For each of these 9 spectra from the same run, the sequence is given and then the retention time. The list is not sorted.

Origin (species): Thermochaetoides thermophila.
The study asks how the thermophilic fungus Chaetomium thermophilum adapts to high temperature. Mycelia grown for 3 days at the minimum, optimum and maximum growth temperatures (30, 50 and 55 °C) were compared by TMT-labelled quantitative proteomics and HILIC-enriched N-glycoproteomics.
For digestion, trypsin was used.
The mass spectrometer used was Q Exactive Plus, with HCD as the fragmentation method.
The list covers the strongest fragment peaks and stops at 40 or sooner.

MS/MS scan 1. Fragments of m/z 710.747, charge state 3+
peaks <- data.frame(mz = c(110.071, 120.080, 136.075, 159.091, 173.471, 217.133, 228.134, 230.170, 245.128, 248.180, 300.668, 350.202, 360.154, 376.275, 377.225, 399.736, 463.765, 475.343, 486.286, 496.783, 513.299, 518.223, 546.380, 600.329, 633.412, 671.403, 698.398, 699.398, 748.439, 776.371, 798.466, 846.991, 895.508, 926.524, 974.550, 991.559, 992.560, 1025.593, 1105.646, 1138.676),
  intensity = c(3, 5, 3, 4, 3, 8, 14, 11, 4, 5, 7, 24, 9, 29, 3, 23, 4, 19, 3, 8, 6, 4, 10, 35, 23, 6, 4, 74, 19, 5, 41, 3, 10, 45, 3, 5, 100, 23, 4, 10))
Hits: {"[+229.1629]-ANANVVQVIPFDSAVK[+229.1629]": "99%"}
Assignments: 120.08 (Imm-F), 217.13 (internal-PF-CO), 228.13 (internal-VQ), 230.17 (tag ion), 245.13 (internal-PF), 360.15 (internal-PFD), 376.28 (y1), 475.34 (y2), 486.29 (b3), 496.78 (y7^2), 518.22 (internal-PFDSA), 546.38 (y3), 600.33 (b4), 633.41 (y4), 671.40 (a5), 699.40 (b5), 748.44 (y5), 798.47 (b6), 895.51 (y6), 926.52 (b7), 974.55 (y7-H2O), 992.56 (y7), 1025.59 (b8), 1105.65 (y8), 1138.68 (b9)
Elution time: 27.9 minutes

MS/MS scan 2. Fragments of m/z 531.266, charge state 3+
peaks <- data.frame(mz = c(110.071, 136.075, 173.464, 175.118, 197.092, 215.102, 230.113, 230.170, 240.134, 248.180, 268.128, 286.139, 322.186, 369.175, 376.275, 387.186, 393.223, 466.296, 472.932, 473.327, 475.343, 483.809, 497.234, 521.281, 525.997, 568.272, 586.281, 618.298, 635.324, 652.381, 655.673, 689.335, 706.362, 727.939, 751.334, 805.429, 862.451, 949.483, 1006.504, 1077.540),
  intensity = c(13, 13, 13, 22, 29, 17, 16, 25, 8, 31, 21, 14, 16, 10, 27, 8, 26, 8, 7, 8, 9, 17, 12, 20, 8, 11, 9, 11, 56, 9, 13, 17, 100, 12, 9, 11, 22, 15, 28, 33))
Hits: {"[+42.0106]-ATATQAGSGVANQAFR": "99%"}
Assignments: 175.12 (y1), 197.09 (b2-H2O), 215.10 (b2), 230.11 (internal-TQ), 268.13 (b3-H2O), 286.14 (b3), 322.19 (y2), 369.18 (b4-H2O), 387.19 (b4), 393.22 (y3), 497.23 (b5-H2O), 521.28 (y4), 568.27 (b6-H2O), 586.28 (b6), 618.30 (y5-NH3), 635.32 (y5), 706.36 (y6), 805.43 (y7), 862.45 (y8), 949.48 (y9), 1006.50 (y10), 1077.54 (y11)
Elution time: 17.2 minutes

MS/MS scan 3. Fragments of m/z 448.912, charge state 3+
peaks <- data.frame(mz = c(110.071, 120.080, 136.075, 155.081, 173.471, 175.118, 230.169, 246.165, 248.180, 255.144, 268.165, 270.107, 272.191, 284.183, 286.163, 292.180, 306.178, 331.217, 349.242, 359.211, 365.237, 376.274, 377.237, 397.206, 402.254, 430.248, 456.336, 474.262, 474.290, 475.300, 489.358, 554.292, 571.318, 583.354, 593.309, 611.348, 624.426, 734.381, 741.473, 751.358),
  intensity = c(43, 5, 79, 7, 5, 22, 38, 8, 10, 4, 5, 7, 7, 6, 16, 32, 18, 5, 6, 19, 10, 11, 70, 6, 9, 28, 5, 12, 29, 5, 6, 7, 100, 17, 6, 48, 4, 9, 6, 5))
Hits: {"[+229.1629]-FPHYPGLER": "99%"}
Assignments: 110.07 (Imm-H), 120.08 (Imm-F), 136.08 (Imm-Y), 155.08 (internal-PG), 175.12 (y1), 230.17 (tag ion), 268.17 (internal-PGL), 286.16 (y5^2), 306.18 (b3^2), 349.24 (a1), 377.24 (b1), 397.21 (internal-PGLE), 474.26 (y4), 474.29 (b2), 554.29 (y5-NH3), 571.32 (y5), 583.35 (a3), 611.35 (b3), 734.38 (y6)
Elution time: 18.8 minutes

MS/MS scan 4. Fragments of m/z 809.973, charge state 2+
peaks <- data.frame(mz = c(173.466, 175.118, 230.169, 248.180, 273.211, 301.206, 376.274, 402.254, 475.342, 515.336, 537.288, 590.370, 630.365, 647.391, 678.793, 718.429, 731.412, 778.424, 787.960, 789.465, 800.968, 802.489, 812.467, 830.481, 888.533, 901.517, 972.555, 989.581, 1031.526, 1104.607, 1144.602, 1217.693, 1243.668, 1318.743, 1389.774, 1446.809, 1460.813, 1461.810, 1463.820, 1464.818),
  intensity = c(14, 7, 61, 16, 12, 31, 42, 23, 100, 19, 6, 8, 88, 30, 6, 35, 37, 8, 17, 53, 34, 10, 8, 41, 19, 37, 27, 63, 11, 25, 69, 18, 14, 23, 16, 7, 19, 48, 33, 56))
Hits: {"[+229.1629]-ATLDTVAAGDVK[+229.1629]": "99%"}
Assignments: 230.17 (tag ion), 273.21 (a1), 301.21 (b1), 376.27 (y1), 402.25 (b2), 475.34 (y2), 515.34 (b3), 590.37 (y3), 630.37 (b4), 647.39 (y4), 718.43 (y5), 731.41 (b5), 789.47 (y6), 800.97 (p-H2O^2), 802.49 (a6), 812.47 (b6-H2O), 830.48 (b6), 888.53 (y7), 901.52 (b7), 972.56 (b8), 989.58 (y8), 1104.61 (y9), 1144.60 (b10), 1217.69 (y10), 1243.67 (b11), 1318.74 (y11)
Elution time: 19.6 minutes

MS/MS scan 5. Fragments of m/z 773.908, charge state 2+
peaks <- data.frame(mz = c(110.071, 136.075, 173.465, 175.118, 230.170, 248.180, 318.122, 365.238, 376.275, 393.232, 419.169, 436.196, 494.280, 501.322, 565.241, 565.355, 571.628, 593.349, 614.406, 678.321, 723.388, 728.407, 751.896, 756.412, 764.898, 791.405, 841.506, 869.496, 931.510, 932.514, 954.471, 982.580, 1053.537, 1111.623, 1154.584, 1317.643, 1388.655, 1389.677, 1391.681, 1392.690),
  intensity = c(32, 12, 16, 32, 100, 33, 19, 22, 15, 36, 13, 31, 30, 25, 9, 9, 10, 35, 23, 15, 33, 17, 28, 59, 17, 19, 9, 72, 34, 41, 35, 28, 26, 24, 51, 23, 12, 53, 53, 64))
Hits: {"[+229.1629]-YTVYLIETC[+57.0215]R": "99%"}
Assignments: 136.08 (Imm-Y), 175.12 (y1), 230.17 (tag ion), 318.12 (y2-NH3), 365.24 (a1), 393.23 (b1), 419.17 (y3-NH3), 436.20 (y3), 494.28 (b2), 565.24 (y4), 565.36 (a3), 593.35 (b3), 678.32 (y5), 756.41 (b4), 764.90 (p-H2O^2), 791.41 (y6), 841.51 (a5), 869.50 (b5), 954.47 (y7), 982.58 (b6), 1053.54 (y8), 1111.62 (b7), 1154.58 (y9)
Elution time: 26.0 minutes

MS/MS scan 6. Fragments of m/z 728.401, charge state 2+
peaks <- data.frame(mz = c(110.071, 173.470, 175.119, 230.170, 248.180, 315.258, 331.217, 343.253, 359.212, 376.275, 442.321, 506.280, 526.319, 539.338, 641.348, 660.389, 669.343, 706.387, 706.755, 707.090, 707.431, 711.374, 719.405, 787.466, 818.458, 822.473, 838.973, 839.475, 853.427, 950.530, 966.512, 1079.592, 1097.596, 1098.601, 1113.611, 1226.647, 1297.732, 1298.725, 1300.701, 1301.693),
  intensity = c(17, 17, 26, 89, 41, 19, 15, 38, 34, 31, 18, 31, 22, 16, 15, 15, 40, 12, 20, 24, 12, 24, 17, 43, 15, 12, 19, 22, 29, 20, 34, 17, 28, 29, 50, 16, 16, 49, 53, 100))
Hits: {"[+229.1629]-EFYPSIITTR": "99%"}
Assignments: 175.12 (y1), 230.17 (tag ion), 331.22 (a1), 359.21 (b1), 506.28 (b2), 641.35 (a3), 669.34 (b3), 719.41 (p-H2O^2), 787.47 (y7), 853.43 (b5), 950.53 (y8), 966.51 (b6), 1079.59 (b7), 1097.60 (y9), 1098.60 (y9 iso1)
Elution time: 25.9 minutes

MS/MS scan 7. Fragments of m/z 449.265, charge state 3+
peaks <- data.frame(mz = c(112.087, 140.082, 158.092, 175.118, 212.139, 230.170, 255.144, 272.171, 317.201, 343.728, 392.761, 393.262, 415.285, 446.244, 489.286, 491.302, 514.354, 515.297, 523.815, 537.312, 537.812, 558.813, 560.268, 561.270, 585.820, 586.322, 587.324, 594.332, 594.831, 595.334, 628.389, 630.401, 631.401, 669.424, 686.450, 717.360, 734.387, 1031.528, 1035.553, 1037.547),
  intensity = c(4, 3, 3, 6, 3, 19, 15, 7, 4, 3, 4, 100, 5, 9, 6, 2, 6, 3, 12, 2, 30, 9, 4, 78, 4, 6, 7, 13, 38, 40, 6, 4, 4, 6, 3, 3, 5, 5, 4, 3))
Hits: {"[+229.1629]-SEDVGK[+229.1629]PR": "99%"}
Assignments: 112.09 (Imm-R-NH3), 158.09 (y1-NH3), 175.12 (y1), 230.17 (tag ion), 255.14 (y2-NH3), 272.17 (y2), 317.20 (b1), 343.73 (y4^2), 393.26 (y5^2), 415.29 (internal-GK[+229.1629]), 446.24 (b2), 514.35 (internal-VGK[+229.1629]), 515.30 (y7^2), 537.81 (b6^2), 561.27 (b3), 669.42 (y4-NH3), 686.45 (y4), 717.36 (b5)
Elution time: 8.3 minutes

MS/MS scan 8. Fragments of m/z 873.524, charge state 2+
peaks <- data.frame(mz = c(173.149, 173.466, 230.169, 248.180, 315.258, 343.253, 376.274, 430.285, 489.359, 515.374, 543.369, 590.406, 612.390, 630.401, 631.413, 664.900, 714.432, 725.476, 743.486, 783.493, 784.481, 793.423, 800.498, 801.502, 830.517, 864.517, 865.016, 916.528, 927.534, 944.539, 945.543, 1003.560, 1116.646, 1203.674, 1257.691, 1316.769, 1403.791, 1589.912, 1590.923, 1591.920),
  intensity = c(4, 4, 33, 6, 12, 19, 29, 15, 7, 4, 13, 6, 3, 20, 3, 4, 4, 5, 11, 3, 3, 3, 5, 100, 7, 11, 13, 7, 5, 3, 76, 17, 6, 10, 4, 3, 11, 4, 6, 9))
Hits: {"[+229.1629]-ISLSISDPNTIK[+229.1629]": "99%"}
Assignments: 230.17 (tag ion), 315.26 (a1), 343.25 (b1), 376.27 (y1), 430.29 (b2), 489.36 (y2), 515.37 (a3), 543.37 (b3), 590.41 (y3), 612.39 (b4-H2O), 630.40 (b4), 725.48 (b5-H2O), 743.49 (b5), 783.49 (y5-H2O), 784.48 (y5-NH3), 801.50 (y5), 830.52 (b6), 864.52 (p-H2O^2), 865.02 (p-NH3^2), 916.53 (y6), 927.53 (b7-H2O), 945.54 (b7), 1003.56 (y7), 1116.65 (y8), 1203.67 (y9), 1257.69 (b10), 1316.77 (y10), 1403.79 (y11)
Elution time: 25.4 minutes

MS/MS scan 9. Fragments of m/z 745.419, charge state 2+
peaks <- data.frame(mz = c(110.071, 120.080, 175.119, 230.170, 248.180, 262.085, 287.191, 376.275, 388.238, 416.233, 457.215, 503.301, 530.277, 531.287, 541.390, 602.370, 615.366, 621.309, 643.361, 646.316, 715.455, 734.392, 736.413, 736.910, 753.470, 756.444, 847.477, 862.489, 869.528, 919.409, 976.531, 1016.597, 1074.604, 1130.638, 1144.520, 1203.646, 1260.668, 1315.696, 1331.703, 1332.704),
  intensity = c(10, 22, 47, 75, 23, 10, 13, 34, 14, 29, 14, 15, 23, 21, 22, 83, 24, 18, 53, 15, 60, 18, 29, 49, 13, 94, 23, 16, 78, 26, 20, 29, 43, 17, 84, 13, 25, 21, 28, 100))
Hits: {"[+229.1629]-GEGGILLFNGQR": "99%"}
Assignments: 120.08 (Imm-F), 175.12 (y1), 230.17 (tag ion), 287.19 (b1), 388.24 (a2), 416.23 (b2), 457.22 (y4-NH3), 530.28 (b4), 615.37 (a5), 621.31 (y5), 643.36 (b5), 734.39 (y6), 736.41 (p-H2O^2), 736.91 (p-NH3^2), 756.44 (b6), 847.48 (y7), 869.53 (b7), 1016.60 (b8), 1074.60 (y10), 1130.64 (b9), 1203.65 (y11)
Elution time: 24.9 minutes